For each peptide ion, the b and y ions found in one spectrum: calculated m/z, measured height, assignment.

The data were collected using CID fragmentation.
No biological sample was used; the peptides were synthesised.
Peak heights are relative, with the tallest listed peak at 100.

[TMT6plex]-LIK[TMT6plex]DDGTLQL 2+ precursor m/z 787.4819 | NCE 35
343.254 11 b1
456.338 4 b2
474.292 1 y4
522.329 59 b5++
531.314 1 y5
550.839 4 b6++
559.816 1 y8++
601.363 16 b7++
646.341 1 y6
657.905 46 b8++
721.935 100 b9++
813.596 2 b3
928.623 7 b4
1043.650 8 b5
1100.672 2 b6
1118.625 4 y8
1201.719 3 b7
1231.710 4 y9
1314.803 5 b8

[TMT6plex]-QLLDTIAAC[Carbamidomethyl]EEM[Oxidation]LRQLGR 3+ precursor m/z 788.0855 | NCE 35
699.424 60 b4
800.472 100 b5
832.416 40 y14++
913.556 20 b6

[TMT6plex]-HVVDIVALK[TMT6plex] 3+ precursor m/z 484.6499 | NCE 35
280.702 1 y3++
330.236 3 y4++
340.700 5 b4++
376.276 47 y1
397.242 43 b5++
446.776 100 b6++
489.360 17 y2
538.837 36 b8++
560.397 30 y3
565.366 1 b3
659.465 4 y4
680.393 3 b4
793.477 6 b5
892.545 1 b6
963.582 2 b7

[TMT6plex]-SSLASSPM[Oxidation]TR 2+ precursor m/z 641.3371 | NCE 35
276.167 10 y2
317.202 26 b1
404.234 33 b2
439.724 26 y8++
517.318 50 b3
520.255 20 y4
588.355 82 b4
607.287 10 y5
675.387 38 b5
694.319 30 y6
762.419 100 b6
765.356 45 y7
859.472 1 b7
878.440 17 y8
965.472 24 y9
1006.508 13 b8
1107.555 16 b9

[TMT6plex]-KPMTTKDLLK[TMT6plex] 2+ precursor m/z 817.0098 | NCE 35
358.265 2 b1
376.276 100 y1
458.778 3 b6++
473.810 3 y6++
489.360 64 y2
516.292 2 b7++
572.833 1 b8++
586.358 20 b3
589.854 11 y8++
602.444 1 y3
638.381 2 y9++
687.406 3 b4
717.471 63 y4
788.454 45 b5
845.566 2 y5
916.549 58 b6
1031.576 2 b7
1047.661 8 y7
1144.660 71 b8
1257.744 55 b9
1275.754 6 y9

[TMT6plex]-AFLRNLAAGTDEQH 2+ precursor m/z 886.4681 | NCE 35
301.207 3 b1
413.178 7 y3
414.678 3 y8++
448.276 3 b2
528.205 3 y4
629.253 3 y5
680.383 90 b11++
686.274 10 y6
717.461 7 b4
744.904 10 b12++
757.311 17 y7
808.933 100 b13++
828.348 17 y8
831.504 14 b5
944.588 7 b6
1015.625 14 b7
1086.662 7 b8
1359.758 7 b11
1488.801 3 b12
1616.859 10 b13

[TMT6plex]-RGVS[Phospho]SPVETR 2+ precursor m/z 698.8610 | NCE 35
276.167 70 y2
301.169 3 y5++
344.685 21 y6++
386.271 33 b1
398.699 4 b5++
405.209 16 y3
428.184 1 y7++
443.293 2 b2
447.226 1 b6++
477.718 3 y8++
504.278 12 y4
506.229 4 y9++
542.361 37 b3
561.281 7 b8++
601.330 100 y5
611.805 70 b9++
688.362 28 y6
709.360 1 b4
796.392 7 b5
855.361 16 y7
893.444 3 b6
954.429 4 y8
992.513 6 b7
1011.451 19 y9
1121.555 42 b8
1222.603 10 b9

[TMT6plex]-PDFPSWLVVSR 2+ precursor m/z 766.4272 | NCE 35
361.219 2 y3
442.250 100 b2
460.288 2 y4
573.372 2 y5
589.318 17 b3
686.371 1 b4
759.451 1 y6
773.403 3 b5
846.483 2 y7
943.536 27 y8
959.482 9 b6
1072.567 11 b7
1090.604 86 y9
1171.635 9 b8
1205.631 3 y10
1270.703 5 b9
1357.735 5 b10

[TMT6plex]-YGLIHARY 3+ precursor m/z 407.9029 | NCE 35
182.081 9 y1
273.643 100 y4++
330.185 16 y5++
338.182 8 y2
386.727 5 y6++
393.234 13 b1
415.238 1 y7++
442.763 2 b6++
450.255 16 b2
520.814 35 b7++
546.278 94 y4
563.339 96 b3
659.362 6 y5
676.423 69 b4

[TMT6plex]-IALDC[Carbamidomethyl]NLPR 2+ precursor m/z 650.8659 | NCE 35
272.172 7 y2
343.254 26 b1
385.256 3 y3
414.291 19 b2
499.299 5 y4
527.375 17 b3
659.329 100 y5
774.356 16 y6
802.433 5 b5
887.440 17 y7
916.476 21 b6
958.477 55 y8
1029.560 29 b7
1126.613 5 b8

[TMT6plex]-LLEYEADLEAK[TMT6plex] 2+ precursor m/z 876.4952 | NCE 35
343.254 27 b1
376.276 18 y1
447.313 43 y2
456.338 22 b2
576.355 16 y3
584.308 3 y8++
585.381 54 b3
689.440 100 y4
748.444 34 b4
804.466 16 y5
948.524 18 b6
1004.546 23 y7
1063.551 87 b7
1167.609 41 y8
1176.635 19 b8
1296.652 27 y9
1305.678 35 b9
1376.715 17 b10
1409.736 33 y10

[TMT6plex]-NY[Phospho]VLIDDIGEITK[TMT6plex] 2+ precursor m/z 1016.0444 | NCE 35
344.213 12 b1
376.276 69 y1
445.281 2 y6++
477.323 22 y2
502.795 2 y7++
560.308 8 y8++
587.243 27 b2
590.407 24 y3
616.850 5 y9++
673.392 20 y10++
686.311 34 b3
719.450 16 y4
776.472 40 y5
799.395 49 b4
844.441 12 y12++
889.556 100 y6
912.479 83 b5
1004.583 57 y7
1027.506 65 b6
1119.609 51 y8
1142.533 84 b7
1232.694 34 y9
1255.617 26 b8
1312.639 15 b9
1345.778 30 y10
1441.681 26 b10
1444.846 22 y11
1554.765 15 b11
1655.813 18 b12
1687.876 8 y12